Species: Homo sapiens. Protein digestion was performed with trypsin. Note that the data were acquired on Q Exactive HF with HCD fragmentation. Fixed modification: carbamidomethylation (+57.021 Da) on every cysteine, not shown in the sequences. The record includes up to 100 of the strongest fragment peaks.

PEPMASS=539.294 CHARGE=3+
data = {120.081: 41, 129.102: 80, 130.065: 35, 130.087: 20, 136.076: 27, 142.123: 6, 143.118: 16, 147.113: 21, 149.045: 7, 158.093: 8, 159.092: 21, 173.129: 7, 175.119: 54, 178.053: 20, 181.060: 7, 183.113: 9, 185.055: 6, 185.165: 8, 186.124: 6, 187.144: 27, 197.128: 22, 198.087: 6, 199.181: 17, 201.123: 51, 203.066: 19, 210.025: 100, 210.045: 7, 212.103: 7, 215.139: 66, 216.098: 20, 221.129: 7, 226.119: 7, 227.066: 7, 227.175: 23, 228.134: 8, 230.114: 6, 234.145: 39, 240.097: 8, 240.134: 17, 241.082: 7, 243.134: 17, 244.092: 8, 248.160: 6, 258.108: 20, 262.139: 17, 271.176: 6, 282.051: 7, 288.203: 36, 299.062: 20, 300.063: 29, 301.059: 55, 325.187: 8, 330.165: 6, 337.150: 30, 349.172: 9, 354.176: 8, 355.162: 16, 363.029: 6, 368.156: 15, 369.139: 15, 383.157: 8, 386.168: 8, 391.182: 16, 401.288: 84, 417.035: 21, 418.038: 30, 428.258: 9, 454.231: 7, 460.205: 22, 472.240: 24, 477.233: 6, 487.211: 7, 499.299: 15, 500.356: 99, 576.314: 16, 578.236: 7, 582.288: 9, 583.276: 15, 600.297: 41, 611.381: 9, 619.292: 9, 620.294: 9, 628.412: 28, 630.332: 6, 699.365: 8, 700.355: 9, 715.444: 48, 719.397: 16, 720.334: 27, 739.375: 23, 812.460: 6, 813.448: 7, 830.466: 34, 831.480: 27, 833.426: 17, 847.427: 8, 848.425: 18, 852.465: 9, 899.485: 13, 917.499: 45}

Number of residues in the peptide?
14 residues in total.

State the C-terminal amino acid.
R, that is, arginine.

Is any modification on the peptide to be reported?
No modification to report.

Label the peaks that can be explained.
{"175.119": "y1 +R", "288.203": "y2 +I", "401.288": "y3 +L", "500.356": "y4 +V", "628.412": "y5 +Q", "715.444": "y6 +S", "830.466": "y7 +D", "917.499": "y8 +S", "215.139": "b2 +LT", "472.240": "b4 +QE", "600.297": "b5 +Q", "699.365": "b6 +V", "158.093": "y1-NH3", "271.176": "y2-NH3", "611.381": "y5-NH3", "812.460": "y7-H2O", "813.448": "y7-NH3", "899.485": "y8-H2O", "197.128": "b2-H2O", "325.187": "b3-H2O", "454.231": "b4-H2O", "582.288": "b5-H2O", "583.276": "b5-NH3", "187.144": "a2", "368.156": "internal QEQ-H2O", "386.168": "internal QEQ", "487.211": "internal TQEQ"}

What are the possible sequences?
{"LTQEQVSDSQVLIR": "99%"}